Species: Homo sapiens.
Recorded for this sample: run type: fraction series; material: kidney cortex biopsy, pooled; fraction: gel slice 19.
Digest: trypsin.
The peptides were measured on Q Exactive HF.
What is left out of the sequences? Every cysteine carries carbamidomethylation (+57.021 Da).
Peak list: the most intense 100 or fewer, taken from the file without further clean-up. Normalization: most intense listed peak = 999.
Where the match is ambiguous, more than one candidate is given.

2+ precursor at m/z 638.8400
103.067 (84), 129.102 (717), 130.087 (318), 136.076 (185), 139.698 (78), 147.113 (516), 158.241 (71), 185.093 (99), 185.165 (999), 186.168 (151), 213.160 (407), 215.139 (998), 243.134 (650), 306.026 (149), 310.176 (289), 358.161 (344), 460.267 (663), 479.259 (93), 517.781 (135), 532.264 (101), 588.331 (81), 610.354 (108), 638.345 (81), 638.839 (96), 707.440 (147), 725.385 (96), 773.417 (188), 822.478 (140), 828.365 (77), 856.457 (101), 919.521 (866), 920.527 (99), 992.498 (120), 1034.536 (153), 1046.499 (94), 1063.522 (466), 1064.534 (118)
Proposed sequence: LEDPDGKVLYK - 0.99
Mods: none; Precursor mass error: -4.4 ppm; Bonds covered: 6 of 10; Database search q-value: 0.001; Order not fixed by the main ion series: L1-E2, G6-L9
Marked peaks: {"185.165": "internal VL-CO", "215.139": "a2", "919.521": "y8", "129.102": "y1-H2O", "460.267": "y8++", "243.134": "b2", "147.113": "y1", "213.160": "internal VL", "358.161": "b3", "130.087": "y1-NH3", "310.176": "y2", "136.076": "imm(Y)", "186.168": "internal VL-CO 13C", "707.440": "y6", "822.478": "y7", "517.781": "y9++", "610.354": "internal PDGKVL", "920.527": "y8 13C", "638.839": "precursor++"}